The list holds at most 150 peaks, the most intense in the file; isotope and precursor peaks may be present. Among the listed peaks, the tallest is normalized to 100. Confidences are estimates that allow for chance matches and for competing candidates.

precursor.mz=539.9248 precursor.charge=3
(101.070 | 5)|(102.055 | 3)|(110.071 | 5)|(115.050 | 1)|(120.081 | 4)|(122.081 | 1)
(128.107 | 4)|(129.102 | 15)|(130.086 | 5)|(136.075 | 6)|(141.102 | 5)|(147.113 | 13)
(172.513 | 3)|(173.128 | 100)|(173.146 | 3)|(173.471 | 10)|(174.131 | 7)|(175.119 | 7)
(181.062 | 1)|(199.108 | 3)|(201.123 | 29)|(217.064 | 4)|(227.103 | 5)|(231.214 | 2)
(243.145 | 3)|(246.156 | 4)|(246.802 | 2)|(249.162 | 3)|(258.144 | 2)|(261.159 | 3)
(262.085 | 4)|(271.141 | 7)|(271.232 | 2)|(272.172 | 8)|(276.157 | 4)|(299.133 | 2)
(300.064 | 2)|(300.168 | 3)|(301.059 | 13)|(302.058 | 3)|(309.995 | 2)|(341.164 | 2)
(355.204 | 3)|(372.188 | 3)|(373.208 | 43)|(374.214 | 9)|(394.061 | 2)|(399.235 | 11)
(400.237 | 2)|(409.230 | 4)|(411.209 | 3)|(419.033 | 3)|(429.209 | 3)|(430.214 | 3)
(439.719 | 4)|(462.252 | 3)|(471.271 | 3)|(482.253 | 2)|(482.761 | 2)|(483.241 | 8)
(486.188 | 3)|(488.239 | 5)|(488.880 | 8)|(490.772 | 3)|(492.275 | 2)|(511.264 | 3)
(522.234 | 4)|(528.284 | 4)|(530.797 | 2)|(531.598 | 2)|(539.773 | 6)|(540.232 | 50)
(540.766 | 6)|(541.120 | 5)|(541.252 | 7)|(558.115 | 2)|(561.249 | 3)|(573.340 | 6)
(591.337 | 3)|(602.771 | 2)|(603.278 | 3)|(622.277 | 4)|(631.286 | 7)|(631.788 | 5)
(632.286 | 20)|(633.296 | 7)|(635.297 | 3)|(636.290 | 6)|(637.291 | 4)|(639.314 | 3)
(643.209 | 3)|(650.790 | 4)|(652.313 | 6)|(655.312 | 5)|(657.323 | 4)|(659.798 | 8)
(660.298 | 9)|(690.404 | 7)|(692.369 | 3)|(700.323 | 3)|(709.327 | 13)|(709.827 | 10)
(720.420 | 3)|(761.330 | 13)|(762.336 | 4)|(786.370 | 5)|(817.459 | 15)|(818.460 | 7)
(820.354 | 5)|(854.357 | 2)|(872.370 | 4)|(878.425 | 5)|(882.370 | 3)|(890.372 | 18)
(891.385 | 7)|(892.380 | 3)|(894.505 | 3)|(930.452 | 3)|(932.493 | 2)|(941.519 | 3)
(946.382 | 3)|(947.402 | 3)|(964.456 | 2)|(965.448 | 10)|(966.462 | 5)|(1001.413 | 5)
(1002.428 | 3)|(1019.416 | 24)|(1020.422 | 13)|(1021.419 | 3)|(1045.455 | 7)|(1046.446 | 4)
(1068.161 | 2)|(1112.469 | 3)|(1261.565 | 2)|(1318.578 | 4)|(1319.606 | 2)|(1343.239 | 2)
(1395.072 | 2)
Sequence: TVVGK[+114.0429]EEEGSDPEK [99%]
PTMs: a diglycine remnant of ubiquitin on K5
Elemental formula: C66H108N18O29
Precursor error: -0.2 ppm
Explained intensity: 51%
Bond coverage: 11 of 13
Precursor neutral mass: 1616.753 Da
Peaks accounted for: 102.055 is imm E; 129.102 is y1-H2O; 130.086 is y1-NH3; 147.113 is y1; 173.128 is a2; 174.131 is a2 iso1; 199.108 is int PE-CO; 201.123 is b2; 227.103 is int PE; 258.144 is y2-H2O; 272.172 is int GK[+114.0429]-CO; 276.157 is y2; 300.168 is int GK[+114.0429]; 355.204 is y3-H2O; 372.188 is int K[+114.0429]E; 373.208 is y3; 374.214 is y3 iso1; 399.235 is int VGK[+114.0429]; 400.237 is int VGK[+114.0429] iso1; 429.209 is int GK[+114.0429]E; 488.239 is y4; 622.277 is y10-H2O(2+); 631.286 is y10(2+); 631.788 is y10(2+) iso1; 632.286 is y6; 650.790 is y11-H2O(2+); 659.798 is y11(2+); 660.298 is y11(2+) iso1; 700.323 is y12-H2O(2+); 709.327 is y12(2+); 709.827 is y12(2+) iso1; 761.330 is y7; 762.336 is y7 iso1; 872.370 is y8-H2O; 890.372 is y8; 1001.413 is y9-H2O; 1019.416 is y9; 1020.422 is y9 iso1; 1021.419 is y9 iso2; 1261.565 is y10; 1318.578 is y11

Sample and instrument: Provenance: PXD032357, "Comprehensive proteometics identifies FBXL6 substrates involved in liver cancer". Origin (species): Mus musculus. The sample: material: liver tissue; health: tumour-adjacent tissue. Proteins were subjected to digestion with trypsin. Acquisition: HCD on Orbitrap Fusion.